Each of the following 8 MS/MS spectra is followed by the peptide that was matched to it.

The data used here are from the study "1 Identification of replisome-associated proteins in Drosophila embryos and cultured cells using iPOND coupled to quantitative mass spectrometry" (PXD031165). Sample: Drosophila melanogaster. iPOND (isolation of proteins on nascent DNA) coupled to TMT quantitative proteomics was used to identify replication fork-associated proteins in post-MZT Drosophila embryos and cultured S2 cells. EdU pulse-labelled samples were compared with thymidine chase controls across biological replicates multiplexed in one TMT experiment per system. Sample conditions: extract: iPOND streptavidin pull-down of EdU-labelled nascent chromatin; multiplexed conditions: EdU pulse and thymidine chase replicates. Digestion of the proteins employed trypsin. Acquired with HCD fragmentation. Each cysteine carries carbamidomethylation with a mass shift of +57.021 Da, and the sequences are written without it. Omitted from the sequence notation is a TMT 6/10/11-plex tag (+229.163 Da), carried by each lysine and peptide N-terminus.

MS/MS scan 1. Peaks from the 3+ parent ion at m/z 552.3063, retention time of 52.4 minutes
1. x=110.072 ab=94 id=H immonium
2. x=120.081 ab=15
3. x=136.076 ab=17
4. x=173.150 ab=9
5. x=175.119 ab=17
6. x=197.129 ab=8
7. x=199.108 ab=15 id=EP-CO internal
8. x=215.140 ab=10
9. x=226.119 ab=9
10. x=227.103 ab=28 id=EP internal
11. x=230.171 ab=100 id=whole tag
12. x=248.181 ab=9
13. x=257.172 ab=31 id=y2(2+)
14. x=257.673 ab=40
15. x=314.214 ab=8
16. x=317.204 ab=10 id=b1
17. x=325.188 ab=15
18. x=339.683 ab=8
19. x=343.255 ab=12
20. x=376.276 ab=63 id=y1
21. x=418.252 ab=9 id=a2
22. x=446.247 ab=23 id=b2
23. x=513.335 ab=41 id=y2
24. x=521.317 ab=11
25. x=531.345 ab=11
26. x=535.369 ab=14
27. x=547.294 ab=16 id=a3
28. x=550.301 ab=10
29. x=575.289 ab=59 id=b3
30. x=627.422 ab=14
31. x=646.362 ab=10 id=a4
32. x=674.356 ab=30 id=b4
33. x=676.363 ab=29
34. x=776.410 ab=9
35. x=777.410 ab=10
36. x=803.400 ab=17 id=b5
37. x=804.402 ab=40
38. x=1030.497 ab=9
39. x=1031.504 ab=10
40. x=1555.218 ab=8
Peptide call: SEEVEPELHK
Estimated probability: 0.99
Mass error: -0.5 ppm

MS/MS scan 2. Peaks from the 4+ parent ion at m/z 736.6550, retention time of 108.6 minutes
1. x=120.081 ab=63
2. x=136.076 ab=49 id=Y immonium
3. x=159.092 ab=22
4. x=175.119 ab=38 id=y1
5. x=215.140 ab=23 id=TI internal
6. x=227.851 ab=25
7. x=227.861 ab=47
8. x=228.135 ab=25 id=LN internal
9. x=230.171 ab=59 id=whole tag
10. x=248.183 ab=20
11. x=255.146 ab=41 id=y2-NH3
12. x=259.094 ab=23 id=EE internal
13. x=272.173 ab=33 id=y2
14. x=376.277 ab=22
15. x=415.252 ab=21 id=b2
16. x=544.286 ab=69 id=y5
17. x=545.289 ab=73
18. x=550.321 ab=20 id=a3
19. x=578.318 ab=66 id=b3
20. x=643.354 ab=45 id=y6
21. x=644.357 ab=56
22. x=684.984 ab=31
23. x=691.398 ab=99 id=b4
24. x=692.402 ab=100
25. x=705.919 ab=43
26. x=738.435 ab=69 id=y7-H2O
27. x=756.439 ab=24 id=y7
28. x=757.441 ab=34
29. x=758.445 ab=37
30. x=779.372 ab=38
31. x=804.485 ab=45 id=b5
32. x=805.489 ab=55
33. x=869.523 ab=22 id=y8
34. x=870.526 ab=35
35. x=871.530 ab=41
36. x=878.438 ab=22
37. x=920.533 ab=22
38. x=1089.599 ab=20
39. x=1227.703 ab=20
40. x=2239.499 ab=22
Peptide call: ANYLLNSTIAGLEEADAVLLVGTNPR
Estimated probability: 0.90
Mass error: -0.2 ppm

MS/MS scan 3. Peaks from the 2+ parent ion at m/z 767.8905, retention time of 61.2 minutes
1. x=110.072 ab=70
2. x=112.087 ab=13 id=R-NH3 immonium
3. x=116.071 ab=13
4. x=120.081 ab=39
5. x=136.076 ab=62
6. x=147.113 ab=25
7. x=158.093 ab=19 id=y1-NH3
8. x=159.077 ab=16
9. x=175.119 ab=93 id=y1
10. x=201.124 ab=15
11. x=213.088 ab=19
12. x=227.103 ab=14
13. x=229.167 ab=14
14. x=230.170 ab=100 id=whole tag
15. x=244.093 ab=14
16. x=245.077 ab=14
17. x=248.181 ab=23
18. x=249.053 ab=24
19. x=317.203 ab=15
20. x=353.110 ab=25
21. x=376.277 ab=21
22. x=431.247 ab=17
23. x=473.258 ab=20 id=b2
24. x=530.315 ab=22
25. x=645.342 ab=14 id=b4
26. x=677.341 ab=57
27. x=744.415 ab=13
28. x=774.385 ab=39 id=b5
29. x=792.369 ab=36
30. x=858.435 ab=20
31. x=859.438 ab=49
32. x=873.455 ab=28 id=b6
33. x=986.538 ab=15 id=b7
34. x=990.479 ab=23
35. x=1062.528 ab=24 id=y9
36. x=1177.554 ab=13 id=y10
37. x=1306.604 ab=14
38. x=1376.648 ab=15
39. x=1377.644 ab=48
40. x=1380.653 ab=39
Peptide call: QDATEVLMNER
Estimated probability: 0.99
Mass error: +0.3 ppm

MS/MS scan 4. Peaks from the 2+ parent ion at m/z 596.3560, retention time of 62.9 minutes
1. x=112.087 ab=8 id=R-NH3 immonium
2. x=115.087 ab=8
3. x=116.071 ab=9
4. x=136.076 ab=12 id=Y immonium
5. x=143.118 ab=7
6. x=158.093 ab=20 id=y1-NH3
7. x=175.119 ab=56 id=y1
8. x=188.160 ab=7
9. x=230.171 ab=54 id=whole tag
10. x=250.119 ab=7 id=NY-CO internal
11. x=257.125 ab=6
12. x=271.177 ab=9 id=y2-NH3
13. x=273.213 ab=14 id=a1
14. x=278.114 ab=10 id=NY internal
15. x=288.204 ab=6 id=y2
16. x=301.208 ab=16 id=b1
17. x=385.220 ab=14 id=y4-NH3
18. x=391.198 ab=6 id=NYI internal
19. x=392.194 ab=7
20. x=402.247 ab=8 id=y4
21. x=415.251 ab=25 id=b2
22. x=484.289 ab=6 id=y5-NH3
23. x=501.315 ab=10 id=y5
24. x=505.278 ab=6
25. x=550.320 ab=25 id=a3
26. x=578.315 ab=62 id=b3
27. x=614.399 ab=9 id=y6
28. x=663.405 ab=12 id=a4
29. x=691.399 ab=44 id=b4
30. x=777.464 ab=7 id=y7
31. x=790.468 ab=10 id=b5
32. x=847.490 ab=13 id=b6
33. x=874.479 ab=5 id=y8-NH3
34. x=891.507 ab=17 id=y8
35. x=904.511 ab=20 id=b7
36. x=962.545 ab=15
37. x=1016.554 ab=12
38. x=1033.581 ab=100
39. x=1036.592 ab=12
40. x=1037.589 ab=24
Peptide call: ANYIVGGLR
Estimated probability: 0.99
Mass error: +0.0 ppm

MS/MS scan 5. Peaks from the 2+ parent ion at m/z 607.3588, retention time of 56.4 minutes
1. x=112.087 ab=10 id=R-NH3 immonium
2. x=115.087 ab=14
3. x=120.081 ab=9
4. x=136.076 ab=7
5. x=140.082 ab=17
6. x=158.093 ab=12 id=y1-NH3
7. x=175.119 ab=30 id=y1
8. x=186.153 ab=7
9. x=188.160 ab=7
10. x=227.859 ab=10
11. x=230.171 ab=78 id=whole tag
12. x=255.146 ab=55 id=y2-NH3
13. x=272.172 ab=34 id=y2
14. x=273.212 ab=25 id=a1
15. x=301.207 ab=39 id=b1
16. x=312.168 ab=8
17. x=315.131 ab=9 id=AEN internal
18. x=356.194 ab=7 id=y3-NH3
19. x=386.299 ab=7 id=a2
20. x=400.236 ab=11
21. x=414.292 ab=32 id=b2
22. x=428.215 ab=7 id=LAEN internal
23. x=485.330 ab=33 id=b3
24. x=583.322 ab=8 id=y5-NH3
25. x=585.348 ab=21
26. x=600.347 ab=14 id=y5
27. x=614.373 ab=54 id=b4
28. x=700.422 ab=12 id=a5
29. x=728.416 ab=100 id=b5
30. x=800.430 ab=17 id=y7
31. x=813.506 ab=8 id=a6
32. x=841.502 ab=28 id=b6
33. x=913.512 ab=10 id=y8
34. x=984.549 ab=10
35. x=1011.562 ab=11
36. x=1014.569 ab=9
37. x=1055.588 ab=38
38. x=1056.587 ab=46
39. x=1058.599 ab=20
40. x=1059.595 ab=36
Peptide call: ALAENLTPR
Estimated probability: 0.99
Mass error: +0.1 ppm

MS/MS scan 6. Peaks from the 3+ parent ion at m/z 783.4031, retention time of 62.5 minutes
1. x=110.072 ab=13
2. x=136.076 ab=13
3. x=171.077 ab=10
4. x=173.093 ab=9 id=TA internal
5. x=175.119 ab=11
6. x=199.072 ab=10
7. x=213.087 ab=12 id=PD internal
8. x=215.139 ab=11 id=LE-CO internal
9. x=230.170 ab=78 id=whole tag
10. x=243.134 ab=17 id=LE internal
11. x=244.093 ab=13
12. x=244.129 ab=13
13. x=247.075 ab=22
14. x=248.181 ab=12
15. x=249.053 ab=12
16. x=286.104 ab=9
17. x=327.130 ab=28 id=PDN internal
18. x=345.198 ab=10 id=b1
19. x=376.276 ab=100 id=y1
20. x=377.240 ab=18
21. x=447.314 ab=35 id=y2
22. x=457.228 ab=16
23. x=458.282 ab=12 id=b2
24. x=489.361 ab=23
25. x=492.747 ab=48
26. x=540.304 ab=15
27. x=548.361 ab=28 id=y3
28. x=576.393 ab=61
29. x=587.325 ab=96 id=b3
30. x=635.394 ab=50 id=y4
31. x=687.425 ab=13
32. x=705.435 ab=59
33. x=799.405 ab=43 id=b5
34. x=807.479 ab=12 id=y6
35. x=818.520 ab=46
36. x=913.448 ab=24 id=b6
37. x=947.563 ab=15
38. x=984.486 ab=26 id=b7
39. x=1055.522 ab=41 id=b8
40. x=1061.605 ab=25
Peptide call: DLEPDNAALEEDTASTAK
Estimated probability: 0.99
Mass error: +3.3 ppm

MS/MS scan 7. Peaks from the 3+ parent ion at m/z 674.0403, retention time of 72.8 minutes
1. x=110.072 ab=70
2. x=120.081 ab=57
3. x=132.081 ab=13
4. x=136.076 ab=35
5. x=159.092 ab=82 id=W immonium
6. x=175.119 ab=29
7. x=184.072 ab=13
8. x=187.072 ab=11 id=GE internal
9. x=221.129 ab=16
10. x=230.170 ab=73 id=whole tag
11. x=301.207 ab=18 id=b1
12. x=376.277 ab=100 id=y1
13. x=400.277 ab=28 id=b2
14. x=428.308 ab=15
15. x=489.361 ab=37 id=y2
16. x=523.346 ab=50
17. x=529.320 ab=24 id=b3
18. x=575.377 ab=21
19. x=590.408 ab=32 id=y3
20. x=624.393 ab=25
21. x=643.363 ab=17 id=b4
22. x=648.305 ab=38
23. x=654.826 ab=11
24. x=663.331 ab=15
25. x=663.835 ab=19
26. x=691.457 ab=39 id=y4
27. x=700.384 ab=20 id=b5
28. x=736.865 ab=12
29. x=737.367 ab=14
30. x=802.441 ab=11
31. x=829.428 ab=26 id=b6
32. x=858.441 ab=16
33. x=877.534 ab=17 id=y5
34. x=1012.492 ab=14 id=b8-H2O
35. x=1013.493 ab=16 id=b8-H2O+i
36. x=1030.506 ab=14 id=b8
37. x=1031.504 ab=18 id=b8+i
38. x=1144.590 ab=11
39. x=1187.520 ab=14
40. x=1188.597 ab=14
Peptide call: AVENGENSLWTTLK
Estimated probability: 0.99
Mass error: -2.6 ppm

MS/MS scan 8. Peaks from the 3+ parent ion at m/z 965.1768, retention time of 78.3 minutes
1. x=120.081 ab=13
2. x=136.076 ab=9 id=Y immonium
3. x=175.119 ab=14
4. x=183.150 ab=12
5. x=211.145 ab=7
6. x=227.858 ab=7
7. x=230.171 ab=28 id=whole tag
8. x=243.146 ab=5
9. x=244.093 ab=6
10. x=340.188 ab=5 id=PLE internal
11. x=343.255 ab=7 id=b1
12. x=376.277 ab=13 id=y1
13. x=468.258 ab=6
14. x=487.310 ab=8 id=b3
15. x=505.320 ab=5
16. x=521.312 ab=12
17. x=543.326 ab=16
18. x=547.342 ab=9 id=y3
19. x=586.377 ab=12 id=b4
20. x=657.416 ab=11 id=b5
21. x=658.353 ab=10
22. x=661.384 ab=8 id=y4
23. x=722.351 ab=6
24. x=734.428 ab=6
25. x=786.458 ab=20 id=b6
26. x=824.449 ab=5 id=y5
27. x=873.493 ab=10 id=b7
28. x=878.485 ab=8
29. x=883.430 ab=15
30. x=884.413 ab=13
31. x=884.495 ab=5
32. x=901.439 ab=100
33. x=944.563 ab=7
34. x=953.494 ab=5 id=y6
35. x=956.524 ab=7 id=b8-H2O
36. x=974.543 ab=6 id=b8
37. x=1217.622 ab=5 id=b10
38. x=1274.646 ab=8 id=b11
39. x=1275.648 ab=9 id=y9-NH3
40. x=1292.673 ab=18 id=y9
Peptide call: LGSVAESTQDGITLPLEEYNGNK
Estimated probability: 0.99
Mass error: -1.3 ppm